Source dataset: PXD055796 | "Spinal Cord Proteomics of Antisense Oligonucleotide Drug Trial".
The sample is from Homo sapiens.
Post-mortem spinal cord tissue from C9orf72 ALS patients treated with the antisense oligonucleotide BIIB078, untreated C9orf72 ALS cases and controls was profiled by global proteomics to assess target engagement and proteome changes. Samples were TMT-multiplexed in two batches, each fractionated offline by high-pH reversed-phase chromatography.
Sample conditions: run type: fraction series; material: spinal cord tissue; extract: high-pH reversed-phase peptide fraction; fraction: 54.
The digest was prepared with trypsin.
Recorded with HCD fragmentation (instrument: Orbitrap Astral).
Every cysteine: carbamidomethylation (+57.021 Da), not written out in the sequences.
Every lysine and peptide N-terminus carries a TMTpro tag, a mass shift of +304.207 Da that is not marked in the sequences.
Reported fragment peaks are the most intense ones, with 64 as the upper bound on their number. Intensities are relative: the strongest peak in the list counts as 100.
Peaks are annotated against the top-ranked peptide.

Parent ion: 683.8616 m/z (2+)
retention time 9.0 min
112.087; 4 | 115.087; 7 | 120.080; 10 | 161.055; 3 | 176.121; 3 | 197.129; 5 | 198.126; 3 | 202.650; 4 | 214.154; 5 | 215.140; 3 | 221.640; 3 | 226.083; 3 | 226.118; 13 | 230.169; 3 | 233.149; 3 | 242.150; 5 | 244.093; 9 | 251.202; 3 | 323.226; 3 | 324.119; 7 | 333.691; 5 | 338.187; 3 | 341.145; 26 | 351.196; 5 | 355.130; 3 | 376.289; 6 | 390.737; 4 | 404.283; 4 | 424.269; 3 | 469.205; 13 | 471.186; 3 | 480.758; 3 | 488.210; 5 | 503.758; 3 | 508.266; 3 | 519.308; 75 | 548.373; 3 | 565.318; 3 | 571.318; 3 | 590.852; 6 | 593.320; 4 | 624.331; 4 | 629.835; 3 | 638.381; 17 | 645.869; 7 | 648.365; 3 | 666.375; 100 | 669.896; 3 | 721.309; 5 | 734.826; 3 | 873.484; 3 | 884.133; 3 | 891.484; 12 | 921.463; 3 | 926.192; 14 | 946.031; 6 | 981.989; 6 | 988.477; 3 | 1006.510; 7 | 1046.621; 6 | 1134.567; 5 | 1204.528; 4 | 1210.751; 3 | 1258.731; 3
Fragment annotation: 233.149: y2 +LT, 404.283: b1 +V, 519.308: b2 +D, 666.375: b3 +F, 891.484: b5 +PQ, 1006.510: b6 +D, 1134.567: b7 +Q, 215.140: y2-18, 648.365: b3-18, 873.484: b5-18, 376.289: a1, 638.381: a3, 214.154: internal QL-28, 226.118: internal PQ, 242.150: internal QL, 244.093: internal QD, 341.145: internal PQD, 469.205: internal PQDQ, 488.210: internal DFPQ, 120.080: imm(F)
Best hit: VDFPQDQLT [almost certain]
Mods: only the fixed ones
Theoretical neutral mass: 1365.7101 Da
Error: -1.1 ppm
Bonds covered: 6 of 8
Protein match: Malate dehydrogenase, mitochondrial (MDH2, P40926)